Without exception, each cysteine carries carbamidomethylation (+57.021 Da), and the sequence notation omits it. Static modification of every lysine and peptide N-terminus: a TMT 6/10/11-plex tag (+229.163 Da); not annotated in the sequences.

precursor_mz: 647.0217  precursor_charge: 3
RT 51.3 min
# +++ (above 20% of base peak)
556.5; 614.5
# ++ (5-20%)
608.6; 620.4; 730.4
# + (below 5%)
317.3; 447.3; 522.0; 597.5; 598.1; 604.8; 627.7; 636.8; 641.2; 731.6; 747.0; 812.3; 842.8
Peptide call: SPAEAKS(+79.97)PGEAK
Conf.: 95%
PTMs: phosphorylation on S7; Mass error: +0.0 ppm; Intensity explained: 79%; Organism: Mus musculus
Peak identities:
y5: 730.4
b7-H3PO4^2: 556.5
precursor-H3PO4^3: 614.5
y5 isotope: 731.6

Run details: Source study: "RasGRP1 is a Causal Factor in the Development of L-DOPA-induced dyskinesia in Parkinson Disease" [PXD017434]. The sample was sourced from Mus musculus. The sample: material: striatum; treatment: L-DOPA; extract: phosphopeptide enrichment (Fe-NTA). The digestion used trypsin. Fragmentation: CID; instrument: Orbitrap Fusion. Fragment tolerance: 0.5 m/z.